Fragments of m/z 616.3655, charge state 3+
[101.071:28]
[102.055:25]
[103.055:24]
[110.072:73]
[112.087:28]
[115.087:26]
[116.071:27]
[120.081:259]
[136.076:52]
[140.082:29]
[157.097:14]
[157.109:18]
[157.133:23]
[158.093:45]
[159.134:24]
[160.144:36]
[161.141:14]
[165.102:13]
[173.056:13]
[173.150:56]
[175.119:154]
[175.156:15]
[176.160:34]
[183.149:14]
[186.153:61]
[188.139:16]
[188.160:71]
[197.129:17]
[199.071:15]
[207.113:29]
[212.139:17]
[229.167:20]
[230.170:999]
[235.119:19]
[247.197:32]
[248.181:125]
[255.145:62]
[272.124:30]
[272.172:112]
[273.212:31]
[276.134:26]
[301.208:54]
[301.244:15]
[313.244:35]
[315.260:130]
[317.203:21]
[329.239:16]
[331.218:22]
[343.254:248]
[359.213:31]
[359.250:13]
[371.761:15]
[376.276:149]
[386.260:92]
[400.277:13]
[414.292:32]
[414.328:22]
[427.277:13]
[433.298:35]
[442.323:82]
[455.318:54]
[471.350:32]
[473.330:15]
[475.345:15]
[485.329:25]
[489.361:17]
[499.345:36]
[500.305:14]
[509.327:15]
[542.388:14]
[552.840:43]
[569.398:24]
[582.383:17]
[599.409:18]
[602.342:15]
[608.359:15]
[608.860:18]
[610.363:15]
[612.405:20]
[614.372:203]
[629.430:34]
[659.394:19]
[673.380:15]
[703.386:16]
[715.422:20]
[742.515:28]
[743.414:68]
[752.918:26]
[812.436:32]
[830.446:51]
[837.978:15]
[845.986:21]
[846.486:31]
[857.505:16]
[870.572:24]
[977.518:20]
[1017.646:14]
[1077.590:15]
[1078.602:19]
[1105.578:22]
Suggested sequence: (tmt)-LVGDESFQIK(tmt)PR
P(correct): 99%
Modifications: a TMT 6/10/11-plex tag on the N-terminus and a TMT 6/10/11-plex tag on K10; Formula: C78[13C]8H141N19[15N]2O23; Monoisotopic mass: 1846.0718 Da; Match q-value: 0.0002; Precursor neutral mass: 1846.075 Da; Residues whose order the peaks leave open: none
Assignments:
  175.119 y1 +R
  272.172 y2 +P
  629.430 y3 +K(tmt)
  742.515 y4 +I
  371.761 y4^2
  870.572 y5 +Q
  1017.646 y6 +F
  509.327 y6^2
  552.840 y7^2 +S
  703.386 y10^2 +GDE
  752.918 y11^2 +V
  343.254 b1 +(tmt)-L
  442.323 b2 +V
  499.345 b3 +G
  614.372 b4 +D
  743.414 b5 +E
  830.446 b6 +S
  977.518 b7 +F
  1105.578 b8 +Q
  157.109 y1-H2O
  158.093 y1-NH3
  255.145 y2-NH3
  612.405 y3-NH3
  427.277 y5-NH3^2
  608.359 y8-H2O^2
  812.436 b6-H2O
  315.260 a1
  414.328 a2
  471.350 a3
  715.422 a5
  610.363 precursor-H2O^3
  272.124 internal VGD
  599.409 internal QIK(tmt)
  101.071 imm(Q)
  102.055 imm(E)
  112.087 imm(R-NH3)
  120.081 imm(F)
  230.170 tag ion
  608.860 y8-H2O^2 M+1

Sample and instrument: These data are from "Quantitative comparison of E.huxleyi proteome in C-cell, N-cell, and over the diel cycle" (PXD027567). Species of origin: Emiliania huxleyi. Enzyme: trypsin. Which instrument and fragmentation? Q Exactive HF and HCD.